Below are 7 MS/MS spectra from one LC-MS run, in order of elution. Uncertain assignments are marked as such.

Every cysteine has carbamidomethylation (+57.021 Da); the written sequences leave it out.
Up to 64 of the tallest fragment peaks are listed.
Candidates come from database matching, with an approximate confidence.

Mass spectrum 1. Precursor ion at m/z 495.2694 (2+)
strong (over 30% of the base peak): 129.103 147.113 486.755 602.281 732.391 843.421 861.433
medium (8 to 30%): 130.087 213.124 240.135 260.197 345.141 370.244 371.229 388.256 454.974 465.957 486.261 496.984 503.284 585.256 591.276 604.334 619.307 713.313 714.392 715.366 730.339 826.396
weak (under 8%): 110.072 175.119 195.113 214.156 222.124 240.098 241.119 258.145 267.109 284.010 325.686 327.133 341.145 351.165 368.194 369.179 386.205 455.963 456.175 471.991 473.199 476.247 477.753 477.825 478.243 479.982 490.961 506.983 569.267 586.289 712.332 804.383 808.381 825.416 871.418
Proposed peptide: KEQTDQLK
Match probability: 99%
Calculated mass: 988.5189 Da
Labelled peaks: 129.10 [y1-H2O], 130.09 [y1-NH3], 147.11 [y1], 240.14 [b2-H2O], 241.12 [b2-NH3], 258.15 [b2], 260.20 [y2], 327.13 [int. QTD-H2O], 345.14 [int. QTD], 368.19 [b3-H2O], 369.18 [b3-NH3], 370.24 [y3-H2O], 371.23 [y3-NH3], 386.21 [b3], 388.26 [y3], 473.20 [int. QTDQ], 486.26 [precursor-H2O++], 486.76 [precursor-NH3++], 503.28 [y4], 585.26 [b5-NH3], 602.28 [b5], 604.33 [y5], 712.33 [b6-H2O], 713.31 [b6-NH3], 715.37 [y6-NH3], 730.34 [b6], 732.39 [y6], 825.42 [b7-H2O], 826.40 [b7-NH3], 843.42 [b7], 861.43 [y7]

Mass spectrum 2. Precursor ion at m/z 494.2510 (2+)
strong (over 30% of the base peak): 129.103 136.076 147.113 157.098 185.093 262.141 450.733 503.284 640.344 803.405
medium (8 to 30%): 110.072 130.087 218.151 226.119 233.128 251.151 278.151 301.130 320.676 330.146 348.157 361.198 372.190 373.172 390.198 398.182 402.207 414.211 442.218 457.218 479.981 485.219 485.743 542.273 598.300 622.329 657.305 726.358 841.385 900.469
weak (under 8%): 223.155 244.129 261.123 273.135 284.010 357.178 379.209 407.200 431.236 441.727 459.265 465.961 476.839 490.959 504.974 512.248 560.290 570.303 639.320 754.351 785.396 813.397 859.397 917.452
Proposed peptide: SPYHLQDK
Match probability: 99%
Calculated mass: 986.4821 Da
Labelled peaks: 110.07 [Imm-H], 129.10 [y1-H2O], 130.09 [y1-NH3], 136.08 [Imm-Y], 147.11 [y1], 157.10 [a2], 185.09 [b2], 223.16 [int. HL-CO], 233.13 [int. PY-CO], 244.13 [y2-H2O], 251.15 [int. HL], 261.12 [int. PY], 262.14 [y2], 273.14 [int. YH-CO], 301.13 [int. YH], 320.68 [y5++], 330.15 [b3-H2O], 348.16 [b3], 357.18 [int. LQD], 372.19 [y3-H2O], 373.17 [y3-NH3], 379.21 [int. HLQ], 390.20 [y3], 398.18 [int. PYH], 402.21 [y6++], 441.73 [y7-H2O++], 442.22 [y7-NH3++], 450.73 [y7++], 457.22 [a4], 485.22 [b4], 503.28 [y4], 542.27 [int. YHLQ], 570.30 [a5], 598.30 [b5], 622.33 [y5-H2O], 640.34 [y5], 726.36 [b6], 754.35 [int. PYHLQD], 785.40 [y6-H2O], 803.41 [y6], 813.40 [a7], 841.39 [b7], 900.47 [y7]

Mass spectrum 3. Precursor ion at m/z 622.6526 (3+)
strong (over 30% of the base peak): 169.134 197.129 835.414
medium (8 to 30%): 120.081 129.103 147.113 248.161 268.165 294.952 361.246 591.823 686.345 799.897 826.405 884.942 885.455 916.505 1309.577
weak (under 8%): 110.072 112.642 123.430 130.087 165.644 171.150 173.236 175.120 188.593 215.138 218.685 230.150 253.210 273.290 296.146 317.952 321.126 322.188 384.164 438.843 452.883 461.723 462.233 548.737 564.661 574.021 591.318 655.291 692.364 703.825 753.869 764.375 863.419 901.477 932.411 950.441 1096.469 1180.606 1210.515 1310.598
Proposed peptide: PVAAGDSSHQENVNVLTK
Match probability: 99%
Calculated mass: 1864.9279 Da
Labelled peaks: 110.07 [Imm-H], 129.10 [y1-H2O], 130.09 [y1-NH3], 147.11 [y1], 169.13 [a2], 197.13 [b2], 215.14 [int. LT], 230.15 [y2-H2O], 248.16 [y2], 268.17 [b3], 361.25 [y3], 591.32 [y10++], 591.82 [y10++ isotope], 703.83 [b14++], 764.38 [y14++], 799.90 [y15++], 826.41 [y16-H2O++], 835.41 [y16++], 884.94 [y17++], 916.51 [y8], 950.44 [b10]

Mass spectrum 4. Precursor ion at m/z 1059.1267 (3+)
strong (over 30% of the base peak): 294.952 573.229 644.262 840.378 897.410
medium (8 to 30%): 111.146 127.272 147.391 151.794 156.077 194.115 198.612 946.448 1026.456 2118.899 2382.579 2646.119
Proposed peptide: DGENSNKPGSATTTEEN(deam)TSDLEGPVAAGDSSH
Match probability: 15%
Alternative assignments: DGENSNKPGSATTTEENTSDLEGPVAAGDSSH as its M+1 isotope (confidence 15%); DGENSN(deam)KPGSATTTEENTSDLEGPVAAGDSSH (confidence 15%); DGEN(deam)SNKPGSATTTEENTSDLEGPVAAGDSSH (confidence 15%)
Labelled peaks under the best match: 156.08 [y1], 573.23 [y6], 644.26 [y7], 840.38 [y9], 897.41 [y10], 1026.46 [y11], 2118.90 [y21]

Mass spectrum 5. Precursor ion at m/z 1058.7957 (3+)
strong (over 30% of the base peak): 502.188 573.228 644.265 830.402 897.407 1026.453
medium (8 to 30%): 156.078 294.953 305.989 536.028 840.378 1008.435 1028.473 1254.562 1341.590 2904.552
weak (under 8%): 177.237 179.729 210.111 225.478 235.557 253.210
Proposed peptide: DGENSNKPGSATTTEENTSDLEGPVAAGDSSH
Match probability: 90%
Calculated mass: 3173.3505 Da
Labelled peaks: 156.08 [y1], 502.19 [y5], 573.23 [y6], 644.27 [y7], 840.38 [y9], 897.41 [y10], 1008.44 [y11-H2O], 1026.45 [y11], 1254.56 [y13], 1341.59 [y14]

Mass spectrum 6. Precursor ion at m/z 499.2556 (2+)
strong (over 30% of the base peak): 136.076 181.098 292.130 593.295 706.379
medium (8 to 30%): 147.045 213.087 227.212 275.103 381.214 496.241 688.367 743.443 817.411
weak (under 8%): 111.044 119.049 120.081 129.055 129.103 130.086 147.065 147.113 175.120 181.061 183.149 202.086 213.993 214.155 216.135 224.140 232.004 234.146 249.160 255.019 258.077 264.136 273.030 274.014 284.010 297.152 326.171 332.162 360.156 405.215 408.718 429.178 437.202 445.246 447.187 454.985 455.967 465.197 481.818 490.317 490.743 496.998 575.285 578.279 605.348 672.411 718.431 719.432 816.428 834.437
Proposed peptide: YQLPDFSK
Match probability: 99%
Calculated mass: 996.4916 Da
Labelled peaks: 120.08 [Imm-F], 129.10 [y1-H2O], 130.09 [y1-NH3], 136.08 [Imm-Y], 147.11 [y1], 213.09 [int. PD], 216.14 [y2-H2O], 234.15 [y2], 264.14 [a2], 275.10 [b2-NH3], 292.13 [b2], 297.15 [y5++], 326.17 [int. LPD], 360.16 [int. PDF], 381.21 [y3], 405.22 [b3], 408.72 [y7-H2O++], 447.19 [int. PDFS], 490.74 [precursor-NH3++], 496.24 [y4], 575.29 [y5-H2O], 593.30 [y5], 688.37 [y6-H2O], 706.38 [y6], 816.43 [y7-H2O], 817.41 [y7-NH3], 834.44 [y7]

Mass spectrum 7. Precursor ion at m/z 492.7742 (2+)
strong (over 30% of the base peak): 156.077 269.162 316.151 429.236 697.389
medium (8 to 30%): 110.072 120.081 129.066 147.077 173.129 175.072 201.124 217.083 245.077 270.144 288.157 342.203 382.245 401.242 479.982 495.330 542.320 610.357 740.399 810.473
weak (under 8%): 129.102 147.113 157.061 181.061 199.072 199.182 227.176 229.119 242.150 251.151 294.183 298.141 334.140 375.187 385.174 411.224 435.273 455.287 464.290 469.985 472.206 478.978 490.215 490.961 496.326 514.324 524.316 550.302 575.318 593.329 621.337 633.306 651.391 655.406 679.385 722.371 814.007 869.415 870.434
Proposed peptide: SSISDILLH
Match probability: 99%
Calculated mass: 983.5288 Da
Labelled peaks: 110.07 [Imm-H], 147.08 [a2], 156.08 [y1], 157.06 [b2-H2O], 173.13 [int. SI-CO], 175.07 [b2], 199.18 [int. IL-CO], 201.12 [int. SI], 227.18 [int. IL], 229.12 [int. DI], 251.15 [y2-H2O], 269.16 [y2], 270.14 [b3-H2O], 288.16 [b3], 298.14 [int. ISD-H2O], 316.15 [int. ISD], 342.20 [int. DIL], 375.19 [b4], 382.25 [y3], 429.24 [int. ISDI], 455.29 [int. DILL], 472.21 [b5-H2O], 490.22 [b5], 495.33 [y4], 610.36 [y5], 679.39 [y6-H2O], 697.39 [y6], 810.47 [y7]

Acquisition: Biological source: Homo sapiens. The peptide ions were fragmented by HCD.